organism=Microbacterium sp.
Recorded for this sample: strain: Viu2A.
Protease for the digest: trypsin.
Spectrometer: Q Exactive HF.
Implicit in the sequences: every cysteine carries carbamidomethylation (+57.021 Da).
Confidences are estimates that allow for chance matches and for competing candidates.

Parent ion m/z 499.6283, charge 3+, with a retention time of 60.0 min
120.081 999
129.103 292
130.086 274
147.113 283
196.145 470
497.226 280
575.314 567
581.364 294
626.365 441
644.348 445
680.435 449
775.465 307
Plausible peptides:
* KIEPIVLETANAAK: 0.90
Modifications: none
Elemental formula: C67H117N17O21
Monoisotopic mass: 1495.8610 Da
Error: +1.4 ppm
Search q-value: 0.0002
Source protein: Ribosome-binding ATPase YchF (ychF, A0AAD3X3V4)
Position in protein: 155-168
Observed mass: 1495.863 Da
Peaks accounted for: [(129.103, "y1-H2O"), (130.086, "y1-NH3"), (147.113, "y1"), (575.314, "y6"), (581.364, "b5"), (680.435, "b6")]